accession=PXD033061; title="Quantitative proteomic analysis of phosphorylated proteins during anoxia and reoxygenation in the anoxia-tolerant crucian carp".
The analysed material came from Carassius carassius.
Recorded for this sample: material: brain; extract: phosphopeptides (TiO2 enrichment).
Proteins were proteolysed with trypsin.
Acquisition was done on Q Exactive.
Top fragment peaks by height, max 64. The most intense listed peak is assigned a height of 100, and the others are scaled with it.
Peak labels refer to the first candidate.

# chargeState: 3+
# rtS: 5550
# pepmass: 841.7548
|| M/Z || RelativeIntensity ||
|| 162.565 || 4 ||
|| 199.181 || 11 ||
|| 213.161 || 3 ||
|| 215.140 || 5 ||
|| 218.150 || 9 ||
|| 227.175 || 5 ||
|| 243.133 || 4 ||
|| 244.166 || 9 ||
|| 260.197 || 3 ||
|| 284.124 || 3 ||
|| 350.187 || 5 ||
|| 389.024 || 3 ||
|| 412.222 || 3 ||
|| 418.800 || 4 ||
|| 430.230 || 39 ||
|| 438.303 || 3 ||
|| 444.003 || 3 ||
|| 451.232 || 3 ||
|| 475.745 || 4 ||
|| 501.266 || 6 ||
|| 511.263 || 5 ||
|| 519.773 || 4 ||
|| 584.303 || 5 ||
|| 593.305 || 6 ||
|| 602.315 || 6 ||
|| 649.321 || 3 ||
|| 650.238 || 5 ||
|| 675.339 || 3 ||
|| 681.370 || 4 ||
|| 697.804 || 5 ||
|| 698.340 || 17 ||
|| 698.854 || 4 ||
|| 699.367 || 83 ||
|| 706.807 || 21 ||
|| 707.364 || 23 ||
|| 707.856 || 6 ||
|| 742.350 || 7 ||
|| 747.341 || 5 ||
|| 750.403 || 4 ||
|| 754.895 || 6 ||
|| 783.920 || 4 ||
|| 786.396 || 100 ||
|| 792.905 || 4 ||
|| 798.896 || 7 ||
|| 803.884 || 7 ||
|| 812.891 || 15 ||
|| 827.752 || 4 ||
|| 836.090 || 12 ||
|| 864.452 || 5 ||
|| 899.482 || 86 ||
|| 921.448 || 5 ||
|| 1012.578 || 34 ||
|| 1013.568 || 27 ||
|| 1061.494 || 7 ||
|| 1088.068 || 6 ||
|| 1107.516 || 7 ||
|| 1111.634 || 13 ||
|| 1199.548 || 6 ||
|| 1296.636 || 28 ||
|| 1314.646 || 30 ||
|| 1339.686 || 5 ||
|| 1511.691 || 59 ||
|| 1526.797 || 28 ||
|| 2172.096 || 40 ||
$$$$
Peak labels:
  218.150 y2+ +AK
  430.230 y4+ +PD
  501.266 y5+ +A
  602.315 y6+ +T
  699.367 y7+ +P
  350.187 y7++
  786.396 y8+ +S
  899.482 y9+ +L
  1111.634 y11+ +VI
  243.133 b2+ +EL
  706.807 b12++
  1511.691 b13+ +V
  812.891 b14++ +I
  412.222 y4-H2O+
  584.303 y6-H2O+
  519.773 b10-H3PO4++
  593.305 b11-H3PO4++
  1314.646 b12-H3PO4+
  697.804 b12-H2O++
  707.364 b13-H3PO4++
  747.341 b13-H2O++
  1526.797 b14-H3PO4+
  803.884 b14-H2O++
  215.140 a2+
  199.181 internal IL-CO
  213.161 internal VI
  227.175 internal IL
  284.124 internal APD
Rank 1: ELDKRAS(ph)GQAFEVILSPTAPDAK
Estimated probability: 99%
Modified residues: phosphorylation on S7
Elemental formula: C107H176N29O39P
Mass error: +0.3 ppm
Matched intensity: 66%
Bonds covered: 10 of 22
Neutral mass: 2522.243 Da
Stretches of unproven order: E1-L2, D3-E12, P20-D21, A22-K23